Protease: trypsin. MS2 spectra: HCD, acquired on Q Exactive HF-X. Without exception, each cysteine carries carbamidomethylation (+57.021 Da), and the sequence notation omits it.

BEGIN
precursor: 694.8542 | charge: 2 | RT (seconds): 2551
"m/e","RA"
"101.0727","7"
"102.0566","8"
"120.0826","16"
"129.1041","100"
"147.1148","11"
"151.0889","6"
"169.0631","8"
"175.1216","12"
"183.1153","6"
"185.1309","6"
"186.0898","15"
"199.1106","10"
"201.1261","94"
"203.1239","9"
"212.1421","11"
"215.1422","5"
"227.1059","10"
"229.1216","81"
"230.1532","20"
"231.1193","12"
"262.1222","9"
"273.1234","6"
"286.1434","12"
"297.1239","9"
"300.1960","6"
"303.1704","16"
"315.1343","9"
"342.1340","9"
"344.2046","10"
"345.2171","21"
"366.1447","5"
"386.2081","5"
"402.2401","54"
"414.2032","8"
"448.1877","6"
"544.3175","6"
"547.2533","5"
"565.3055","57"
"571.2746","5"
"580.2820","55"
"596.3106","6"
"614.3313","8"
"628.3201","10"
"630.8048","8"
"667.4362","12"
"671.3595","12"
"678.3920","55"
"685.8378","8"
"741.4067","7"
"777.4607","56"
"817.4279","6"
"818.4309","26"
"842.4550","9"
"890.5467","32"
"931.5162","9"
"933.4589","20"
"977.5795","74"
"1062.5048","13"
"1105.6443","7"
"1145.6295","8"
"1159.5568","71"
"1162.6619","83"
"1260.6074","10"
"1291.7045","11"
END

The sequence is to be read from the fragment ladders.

For the precursor at m/z 694.8542 in charge state 2+, the neutral mass is 1387.694 Da.

For the y series, read from the C-terminus and start from water plus a proton (19.018):
y1 175.1216: +156.1038 = R
y ion 614.3313: +439.2097 = a gap that this step does not resolve
y ion 671.3595: +57.0282 = G
y ion 818.4309: +147.0714 = F
y ion 933.4589: +115.0280 = D
y ion 1062.5048: +129.0459 = E
y ion 1159.5568: +97.0520 = P
y ion 1260.6074: +101.0506 = T
MH+ - last y ion: 128.09 = K

Reading from the N-terminal end, the b series starts at a proton (1.007):
b2 230.1532: +229.1459 = a gap, perhaps K + T
b ion 571.2746: +341.1214 = a gap that this step does not resolve

Sequence with mass gaps: KTPEDFG<gap 439.2097>R.

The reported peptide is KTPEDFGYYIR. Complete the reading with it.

- YYI: calculated 439.211, observed 439.2097
The whole peptide comes to 1387.677 Da, against 1387.694 measured.

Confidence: 99%
Annotation: 102.0566: E immonium, 120.0826: F immonium, 175.1216: y(1), 212.1421: b(2)-H2O, 230.1532: b(2), 286.1434: b(5)(2+), 342.1340: internal PED, 571.2746: b(5), 580.2820: y(9)(2+), 614.3313: y(4), 630.8048: y(10)(2+), 671.3595: y(5), 818.4309: y(6), 933.4589: y(7), 1062.5048: y(8), 1159.5568: y(9), 1260.6074: y(10)